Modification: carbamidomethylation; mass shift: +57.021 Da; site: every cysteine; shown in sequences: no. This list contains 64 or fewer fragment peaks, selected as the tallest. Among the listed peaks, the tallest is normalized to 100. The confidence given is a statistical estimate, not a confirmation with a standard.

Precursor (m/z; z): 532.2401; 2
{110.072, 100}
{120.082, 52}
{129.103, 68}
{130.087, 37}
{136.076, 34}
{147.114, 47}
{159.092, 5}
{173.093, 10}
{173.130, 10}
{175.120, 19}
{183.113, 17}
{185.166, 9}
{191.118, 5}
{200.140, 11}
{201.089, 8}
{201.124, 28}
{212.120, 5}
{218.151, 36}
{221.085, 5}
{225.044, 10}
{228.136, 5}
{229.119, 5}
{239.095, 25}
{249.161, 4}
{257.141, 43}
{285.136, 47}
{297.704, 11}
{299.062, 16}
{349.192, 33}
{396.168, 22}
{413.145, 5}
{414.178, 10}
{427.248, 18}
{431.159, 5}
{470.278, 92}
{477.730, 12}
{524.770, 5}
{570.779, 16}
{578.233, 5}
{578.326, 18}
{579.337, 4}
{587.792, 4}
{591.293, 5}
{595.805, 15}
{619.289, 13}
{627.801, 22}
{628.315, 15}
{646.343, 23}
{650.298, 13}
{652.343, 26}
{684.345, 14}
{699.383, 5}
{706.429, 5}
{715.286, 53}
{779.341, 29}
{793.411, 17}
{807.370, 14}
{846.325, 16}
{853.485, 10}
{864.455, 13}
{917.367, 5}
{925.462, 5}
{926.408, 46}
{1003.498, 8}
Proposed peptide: HFEWDMAK
ID confidence: 0.99
Mods: none; Elemental formula: C49H66N12O13S; Precursor mass error: +6.0 ppm; Observed mass: 1062.466 Da; Order not shown by the fragments: W4-D5
Ion assignments: immonium H = 110.072 | immonium F = 120.082 | y1-H2O = 129.103 | y1-NH3 = 130.087 | y1 = 147.114 | immonium W = 159.092 | y2-H2O = 200.140 | y2-NH3 = 201.124 | y2 = 218.151 | a2 = 257.141 | b2 = 285.136 | y3 = 349.192 | b3-H2O = 396.168 | internal EWD-H2O = 413.145 | b3 = 414.178 | internal EWD = 431.159 | y5 = 650.298 | b5 = 715.286 | y6 = 779.341 | b6 = 846.325 | b7 = 917.367 | y7 = 926.408

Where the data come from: The sample derives from Homo sapiens. Note that fragmentation was by HCD.